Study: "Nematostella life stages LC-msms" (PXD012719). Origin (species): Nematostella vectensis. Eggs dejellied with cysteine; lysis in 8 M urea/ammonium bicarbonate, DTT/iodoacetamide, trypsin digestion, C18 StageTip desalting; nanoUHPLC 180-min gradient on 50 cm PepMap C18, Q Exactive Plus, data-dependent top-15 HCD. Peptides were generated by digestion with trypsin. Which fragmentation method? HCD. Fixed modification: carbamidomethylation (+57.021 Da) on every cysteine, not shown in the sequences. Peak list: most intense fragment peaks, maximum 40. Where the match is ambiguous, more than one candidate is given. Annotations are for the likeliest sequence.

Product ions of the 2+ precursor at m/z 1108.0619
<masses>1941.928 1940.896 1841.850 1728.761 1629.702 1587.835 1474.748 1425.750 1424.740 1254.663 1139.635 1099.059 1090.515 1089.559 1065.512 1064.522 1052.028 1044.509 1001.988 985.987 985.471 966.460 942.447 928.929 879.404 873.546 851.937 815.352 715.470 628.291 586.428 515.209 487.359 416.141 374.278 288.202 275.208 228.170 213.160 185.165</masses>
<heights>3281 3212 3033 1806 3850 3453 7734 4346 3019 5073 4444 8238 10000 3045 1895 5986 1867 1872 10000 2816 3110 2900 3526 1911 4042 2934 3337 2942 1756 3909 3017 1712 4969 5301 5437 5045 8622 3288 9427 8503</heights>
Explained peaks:
* 1001.988 = y18(2+)
* 213.160 = b2
* 275.208 = y2
* 185.165 = a2
* 1099.059 = p-H2O(2+)
* 1474.748 = y13
* 374.278 = y3
* 416.141 = int ANDD
* 1254.663 = y11
* 487.359 = y4
* 1139.635 = y10
* 628.291 = b6
* 1629.702 = b15
* 1587.835 = y14
* 851.937 = y15(2+)
* 228.170 = int VK
* 1940.896 = b18
* 1841.850 = b17
* 586.428 = y5
* 815.352 = b15(2+)
* 873.546 = y8
* 966.460 = y17(2+)
* 1728.761 = b16
* 715.470 = y6
Suggested sequence: IVANDDLGYDEHSAEVLVKK (secure, 99%)
Modifications: none | Monoisotopic mass: 2214.1168 Da | Backbone bonds with an ion: 13 of 19 | Protein's organism: Nematostella vectensis | Neutral mass: 2214.109 Da